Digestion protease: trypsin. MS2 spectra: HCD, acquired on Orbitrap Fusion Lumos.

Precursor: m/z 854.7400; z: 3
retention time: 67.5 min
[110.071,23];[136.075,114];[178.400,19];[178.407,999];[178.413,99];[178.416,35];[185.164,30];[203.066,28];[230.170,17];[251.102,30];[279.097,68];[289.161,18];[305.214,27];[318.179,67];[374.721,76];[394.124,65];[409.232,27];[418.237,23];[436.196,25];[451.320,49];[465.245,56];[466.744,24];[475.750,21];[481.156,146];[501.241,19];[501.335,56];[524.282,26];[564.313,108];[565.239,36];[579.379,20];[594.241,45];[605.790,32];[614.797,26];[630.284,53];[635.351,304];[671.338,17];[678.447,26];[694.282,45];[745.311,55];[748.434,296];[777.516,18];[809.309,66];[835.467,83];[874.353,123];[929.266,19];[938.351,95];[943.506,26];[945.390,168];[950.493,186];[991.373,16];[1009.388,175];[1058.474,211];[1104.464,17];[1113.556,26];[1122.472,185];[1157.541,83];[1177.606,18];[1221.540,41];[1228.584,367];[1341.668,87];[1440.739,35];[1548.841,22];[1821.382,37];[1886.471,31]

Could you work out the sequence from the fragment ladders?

The precursor m/z of 854.7400 at charge 3+ translates to a neutral mass of 2561.198 Da.

Reading the y ions from the C-terminus, with water plus a proton (19.018) as the start:
y2 289.161: +270.143 = a gap (could be N + R, in either order)
y3 436.196: +147.035 = M(+15.99)
y4 565.239: +129.043 = E
y5 694.282: +129.043 = E
y6 809.309: +115.027 = D
y7 938.351: +129.042 = E
y8 1009.388: +71.037 = A
y9 1122.472: +113.084 = L/I
y10 1221.540: +99.068 = V
From the last y ion up to MH+: 1340.67 = a stretch of undetermined residues

The b ladder begins at 1.007 (a proton) and is read from the N-terminus:
b1 465.245: +464.238 = C(+57.02) with the terminal +304.21
b2 564.313: +99.068 = V
b3 635.351: +71.038 = A
b4 748.434: +113.083 = L/I
b5 835.467: +87.033 = S
b6 950.493: +115.026 = D
b7 1113.556: +163.063 = Y
b8 1228.584: +115.028 = D
b9 1341.668: +113.084 = L/I
b10 1440.739: +99.071 = V

Reading, N- to C-terminus: (tmtpro)-C(cam)VALSDYDLVLAEDEEM(ox)<gap 270.143> (unresolved stretches are given as masses). Read L as L or I.

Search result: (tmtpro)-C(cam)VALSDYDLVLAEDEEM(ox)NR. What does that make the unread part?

The gap of 270.143 is NR, calculated 270.144.
Whole peptide: calculated 2561.195 Da, measured 2561.198.

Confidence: 0.99
Annotated peaks: {"289.161": "y2", "436.196": "y3", "565.239": "y4", "694.282": "y5", "809.309": "y6", "938.351": "y7", "1009.388": "y8", "1122.472": "y9", "1221.540": "y10", "465.245": "b1", "564.313": "b2", "635.351": "b3", "748.434": "b4", "835.467": "b5", "950.493": "b6", "1113.556": "b7", "1228.584": "b8", "1341.668": "b9", "1440.739": "b10", "501.241": "y4-CH4SO", "630.284": "y5-CH4SO", "745.311": "y6-CH4SO", "874.353": "y7-CH4SO", "945.390": "y8-CH4SO", "991.373": "y8-H2O", "1058.474": "y9-CH4SO", "1104.464": "y9-H2O", "1157.541": "y10-CH4SO", "203.066": "internal SD", "251.102": "internal DY-CO", "279.097": "internal DY", "394.124": "internal DYD", "481.156": "internal SDYD", "136.075": "imm(Y)", "305.214": "intact tag"}